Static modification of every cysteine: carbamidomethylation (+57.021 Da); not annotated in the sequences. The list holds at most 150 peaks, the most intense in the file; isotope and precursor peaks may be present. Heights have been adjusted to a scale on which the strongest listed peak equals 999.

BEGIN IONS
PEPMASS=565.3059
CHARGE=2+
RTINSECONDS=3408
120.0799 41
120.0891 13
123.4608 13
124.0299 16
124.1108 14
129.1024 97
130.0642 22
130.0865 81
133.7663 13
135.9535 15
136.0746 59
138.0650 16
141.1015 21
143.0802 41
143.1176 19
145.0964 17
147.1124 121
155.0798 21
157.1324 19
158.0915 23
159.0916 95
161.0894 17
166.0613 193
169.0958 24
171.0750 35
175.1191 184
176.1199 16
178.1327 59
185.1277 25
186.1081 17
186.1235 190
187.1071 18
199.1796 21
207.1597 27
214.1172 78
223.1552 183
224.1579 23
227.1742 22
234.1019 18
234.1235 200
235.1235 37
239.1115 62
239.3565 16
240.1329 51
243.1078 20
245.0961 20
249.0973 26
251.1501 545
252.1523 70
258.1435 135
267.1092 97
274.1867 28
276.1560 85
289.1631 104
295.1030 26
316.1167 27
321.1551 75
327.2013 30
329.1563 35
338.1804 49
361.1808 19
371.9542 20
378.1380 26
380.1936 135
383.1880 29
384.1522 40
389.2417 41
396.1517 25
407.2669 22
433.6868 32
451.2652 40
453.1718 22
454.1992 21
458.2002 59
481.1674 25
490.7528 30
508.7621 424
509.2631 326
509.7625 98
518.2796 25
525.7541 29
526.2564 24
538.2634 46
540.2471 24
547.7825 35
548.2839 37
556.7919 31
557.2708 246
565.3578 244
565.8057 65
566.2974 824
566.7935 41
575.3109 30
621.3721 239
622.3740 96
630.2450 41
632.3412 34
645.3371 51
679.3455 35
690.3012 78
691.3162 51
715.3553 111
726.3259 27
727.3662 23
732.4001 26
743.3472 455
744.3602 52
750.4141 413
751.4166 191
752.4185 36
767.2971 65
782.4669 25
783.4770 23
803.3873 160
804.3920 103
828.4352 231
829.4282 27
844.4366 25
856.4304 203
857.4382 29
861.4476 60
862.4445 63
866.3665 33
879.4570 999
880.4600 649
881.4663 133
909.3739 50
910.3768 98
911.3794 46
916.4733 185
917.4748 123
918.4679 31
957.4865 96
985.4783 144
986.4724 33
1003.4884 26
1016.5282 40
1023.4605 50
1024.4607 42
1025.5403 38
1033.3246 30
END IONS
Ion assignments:
- y1 +R, 175.12
- y2 +Y, 338.18
- y3 +I, 451.27
- y5 +GI, 621.37
- y6 +E, 750.41
- y7 +E, 879.46
- y8++ +H, 508.76
- b2 +LH, 251.15
- b3 +E, 380.19
- b6 +EGI, 679.35
- y1-NH3, 158.09
- y2-NH3, 321.16
- y6-H2O, 732.40
- y7-H2O, 861.45
- a2, 223.16
- parent-NH3++, 556.79
- internal II-CO, 199.18
- internal II, 227.17
- internal HE-CO, 239.11
- internal HE-H2O, 249.10
- internal HE, 267.11
- internal EEG, 316.12
- internal HEE-H2O, 378.14
- internal HEE, 396.15
- internal HEEG, 453.17
- immonium Y, 136.07
- a2 iso1, 224.16
- b2 iso1, 252.15
- y8++ iso1, 509.26
- y8++ iso2, 509.76
- y5 iso1, 622.37
- y6 iso1, 751.42
- y6 iso2, 752.42
- y7-H2O iso1, 862.44
- y7 iso1, 880.46
- y7 iso2, 881.47
Candidates, best first:
1) LHEEGIIYR (near certain, 99%)
Calculated mass: 1128.5928 Da; Precursor mass error: +4.0 ppm; Intensity explained: 44%; Backbone bonds with an ion: 7 of 8; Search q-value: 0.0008; From protein: Valine--tRNA ligase (VARS1, P26640); Location: 462-470; Neutral mass: 1128.597 Da; Residues the ladder does not order: G5-I6

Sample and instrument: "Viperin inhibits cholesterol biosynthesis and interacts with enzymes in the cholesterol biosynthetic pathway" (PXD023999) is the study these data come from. Sample organism: Homo sapiens. Recorded for this sample: strain: HEK293T; material: cells; genotype: 3x-FLAG-viperin overexpression; treatment: anti-FLAG pull-down; extract: anti-FLAG immunoprecipitation. The proteins were cleaved with trypsin. Measured on Orbitrap Fusion (HCD).